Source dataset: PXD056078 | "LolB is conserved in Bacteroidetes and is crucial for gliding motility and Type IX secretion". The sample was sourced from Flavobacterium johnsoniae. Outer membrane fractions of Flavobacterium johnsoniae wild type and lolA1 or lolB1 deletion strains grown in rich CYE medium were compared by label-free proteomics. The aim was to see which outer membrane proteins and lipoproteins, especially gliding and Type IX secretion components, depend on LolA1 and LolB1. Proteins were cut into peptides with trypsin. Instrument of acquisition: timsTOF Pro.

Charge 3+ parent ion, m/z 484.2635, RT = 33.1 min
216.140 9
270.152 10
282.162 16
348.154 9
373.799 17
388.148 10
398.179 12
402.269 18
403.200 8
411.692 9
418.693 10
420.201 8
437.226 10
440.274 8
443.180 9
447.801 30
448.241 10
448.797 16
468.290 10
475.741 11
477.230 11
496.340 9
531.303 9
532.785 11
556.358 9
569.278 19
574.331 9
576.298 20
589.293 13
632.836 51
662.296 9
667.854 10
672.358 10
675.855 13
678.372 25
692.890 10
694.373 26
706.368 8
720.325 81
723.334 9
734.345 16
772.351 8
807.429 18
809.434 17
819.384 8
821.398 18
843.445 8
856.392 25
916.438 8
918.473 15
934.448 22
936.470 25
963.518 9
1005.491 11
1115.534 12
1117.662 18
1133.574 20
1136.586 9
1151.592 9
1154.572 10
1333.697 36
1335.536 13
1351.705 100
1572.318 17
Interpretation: VSLSKEEFEALAK, 99%
PTMs: none | Elemental formula: C65H107N15O22 | Theoretical neutral mass: 1449.7715 Da | Bond coverage: 8 of 12 | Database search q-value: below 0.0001 | Source protein: Histidine triad (HIT) family protein (SAMN05444388_101339, A0A1M6R7D0) | Residues: 111-123 | Protein's organism: Flavobacterium johnsoniae | Residues the ladder does not order: F8-E9, A10-K13
Fragment assignments: 348.15 = internal-FEA, 402.27 = y4, 532.79 = y9^2, 576.30 = y10^2, 632.84 = y11^2, 667.85 = y12-17^2, 678.37 = y6, 807.43 = y7, 918.47 = y8-18, 936.47 = y8, 1133.57 = y10-18, 1151.59 = y10, 1333.70 = y12-18, 1351.71 = y12